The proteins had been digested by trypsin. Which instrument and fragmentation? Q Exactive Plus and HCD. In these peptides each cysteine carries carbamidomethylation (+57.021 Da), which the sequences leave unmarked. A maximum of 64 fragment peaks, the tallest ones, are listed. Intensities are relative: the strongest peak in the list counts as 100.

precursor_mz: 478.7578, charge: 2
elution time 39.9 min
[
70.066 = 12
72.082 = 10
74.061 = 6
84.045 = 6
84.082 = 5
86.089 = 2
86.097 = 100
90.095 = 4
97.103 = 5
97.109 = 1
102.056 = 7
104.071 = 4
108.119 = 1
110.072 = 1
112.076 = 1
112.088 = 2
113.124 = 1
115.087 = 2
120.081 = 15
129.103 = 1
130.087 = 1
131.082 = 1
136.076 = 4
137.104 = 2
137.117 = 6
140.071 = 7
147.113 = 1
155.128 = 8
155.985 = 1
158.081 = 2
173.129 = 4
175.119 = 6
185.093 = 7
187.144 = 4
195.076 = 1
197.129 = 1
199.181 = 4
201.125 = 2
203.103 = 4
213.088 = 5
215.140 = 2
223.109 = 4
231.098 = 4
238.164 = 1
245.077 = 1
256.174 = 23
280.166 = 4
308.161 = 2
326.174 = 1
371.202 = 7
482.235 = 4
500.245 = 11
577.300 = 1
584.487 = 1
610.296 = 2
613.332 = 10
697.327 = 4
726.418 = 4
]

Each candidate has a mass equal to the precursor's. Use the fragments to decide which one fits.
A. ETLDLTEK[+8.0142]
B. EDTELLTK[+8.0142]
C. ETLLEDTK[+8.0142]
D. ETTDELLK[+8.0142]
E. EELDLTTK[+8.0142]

Choice C (ETLLEDTK[+8.0142]).

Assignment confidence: 99%
Labelled peaks:
m/z 86.097: imm. L/I
m/z 256.174: y2
m/z 500.245: y4
m/z 613.332: y5
m/z 155.128: y1
m/z 102.056: a1
m/z 371.202: y3
m/z 84.045: imm. E-H2O
m/z 74.061: imm. T
m/z 137.117: y1-H2O
m/z 213.088: b2-H2O
m/z 203.103: a2
m/z 482.235: y4-H2O
m/z 231.098: b2
m/z 726.418: y6
m/z 187.144: internal-TL-CO
m/z 215.140: internal-TL
m/z 238.164: y2-H2O
m/z 197.129: internal-TL-H2O
m/z 326.174: b3-H2O
m/z 245.077: internal-ED